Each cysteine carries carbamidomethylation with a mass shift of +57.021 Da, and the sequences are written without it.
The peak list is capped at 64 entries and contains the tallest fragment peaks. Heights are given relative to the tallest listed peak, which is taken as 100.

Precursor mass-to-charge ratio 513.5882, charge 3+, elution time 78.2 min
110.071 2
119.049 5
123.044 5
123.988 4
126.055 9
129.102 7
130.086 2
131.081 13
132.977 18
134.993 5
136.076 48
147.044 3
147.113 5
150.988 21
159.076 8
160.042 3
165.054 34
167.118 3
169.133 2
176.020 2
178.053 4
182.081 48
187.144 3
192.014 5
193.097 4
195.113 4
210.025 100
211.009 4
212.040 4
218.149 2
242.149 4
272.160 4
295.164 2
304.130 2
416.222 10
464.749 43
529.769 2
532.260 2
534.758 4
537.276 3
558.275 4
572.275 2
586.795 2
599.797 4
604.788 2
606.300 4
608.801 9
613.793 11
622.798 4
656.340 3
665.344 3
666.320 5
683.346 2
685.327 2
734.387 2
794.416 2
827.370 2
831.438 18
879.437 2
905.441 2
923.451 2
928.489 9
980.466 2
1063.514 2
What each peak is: 182.081 [y(1)] | 136.076 [Imm-Y] | 131.081 [a(2)] | 613.793 [b(11)-H2O 2+] | 159.076 [b(2)] | 666.320 [b(6)] | 272.160 [b(3)] | 622.798 [b(11) 2+] | 537.276 [b(5)] | 110.071 [Imm-H] | 923.451 [b(8)] | 905.441 [b(8)-H2O] | 794.416 [b(7)] | 572.275 [b(10) 2+] | 295.164 [y(2)]
Assignment: SALQHEKEGYTIY, probability 99%
Error: +1.0 ppm
Order not shown by the fragments: S1-A2, Q4-H5, G9-Y10

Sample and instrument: The study covers Homo sapiens and Mus musculus. Proteins were cut into peptides with trypsin. Which instrument? Q Exactive.